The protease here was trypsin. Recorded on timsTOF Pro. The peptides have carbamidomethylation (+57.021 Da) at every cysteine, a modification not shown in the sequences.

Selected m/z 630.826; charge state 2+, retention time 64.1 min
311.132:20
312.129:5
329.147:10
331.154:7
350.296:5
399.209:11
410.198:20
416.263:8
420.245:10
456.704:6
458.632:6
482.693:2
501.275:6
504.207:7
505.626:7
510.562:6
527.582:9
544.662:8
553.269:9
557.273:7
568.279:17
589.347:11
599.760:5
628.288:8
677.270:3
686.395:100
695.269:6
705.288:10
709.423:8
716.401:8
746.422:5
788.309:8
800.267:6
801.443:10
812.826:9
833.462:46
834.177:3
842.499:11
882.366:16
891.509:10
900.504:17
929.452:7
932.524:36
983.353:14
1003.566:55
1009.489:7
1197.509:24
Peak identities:
589.347 → y5+
686.395 → y6+
833.462 → y7+
932.524 → y8+
1003.566 → y9+
329.147 → b3+
501.275 → y4-NH3+
311.132 → b3-H2O+
410.198 → b4-H2O+
557.273 → b5-H2O+
Best match: EQAVFPAPFVR, good, 90%
Mods: none
Formula: C60H89N15O15
Theoretical neutral mass: 1259.6663 Da
Intensity explained: 49%
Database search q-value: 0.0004
Precursor neutral mass: 1259.637 Da